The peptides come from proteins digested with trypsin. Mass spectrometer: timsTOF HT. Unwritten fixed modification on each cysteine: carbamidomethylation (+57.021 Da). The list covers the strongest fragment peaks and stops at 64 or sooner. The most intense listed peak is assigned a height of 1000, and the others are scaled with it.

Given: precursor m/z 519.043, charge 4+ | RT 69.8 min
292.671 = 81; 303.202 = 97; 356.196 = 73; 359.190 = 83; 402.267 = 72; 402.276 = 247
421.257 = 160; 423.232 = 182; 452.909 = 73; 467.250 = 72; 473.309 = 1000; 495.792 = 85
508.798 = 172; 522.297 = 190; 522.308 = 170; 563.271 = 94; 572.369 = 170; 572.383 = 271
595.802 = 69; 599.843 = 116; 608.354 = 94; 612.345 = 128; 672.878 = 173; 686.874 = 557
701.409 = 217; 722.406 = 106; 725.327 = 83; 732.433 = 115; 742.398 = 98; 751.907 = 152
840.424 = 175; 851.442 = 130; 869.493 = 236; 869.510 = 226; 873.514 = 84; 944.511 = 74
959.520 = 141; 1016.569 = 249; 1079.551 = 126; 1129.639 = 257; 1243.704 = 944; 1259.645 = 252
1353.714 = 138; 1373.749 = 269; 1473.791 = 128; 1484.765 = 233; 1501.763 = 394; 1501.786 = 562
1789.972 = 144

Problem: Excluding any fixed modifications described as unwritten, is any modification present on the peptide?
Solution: No, none to report.

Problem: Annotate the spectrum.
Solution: 303.20 is y(3) +GVK | 402.27 is y(4) +V | 473.31 is y(5) +A | 572.38 is y(6) +V | 701.41 is y(7) +E | 944.51 is y(9) +NE | 423.23 is b(4) | 522.31 is b(5) +V | 732.43 is b(7) +PL | 869.49 is b(8) +H | 1016.57 is b(9) +F | 1129.64 is b(10) +I | 1243.70 is b(11) +N | 686.87 is b(12)++ +E | 1501.79 is b(13) +E | 1484.77 is b(13)-NH3 | 742.40 is b(13)-H2O++ | 1473.79 is a(13) | 608.35 is internal PLHFI

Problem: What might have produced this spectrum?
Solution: LTAHVPLHFINEEVAVGVK (confidence 99%)

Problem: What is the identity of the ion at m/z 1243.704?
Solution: The peak at m/z 1243.704 is the ion b(11), which here means the first 11 residues (LTAHVPLHFIN), charge 1+.

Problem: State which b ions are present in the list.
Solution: b4, b5, b7, b8, b9, b10, b11, b12 and b13.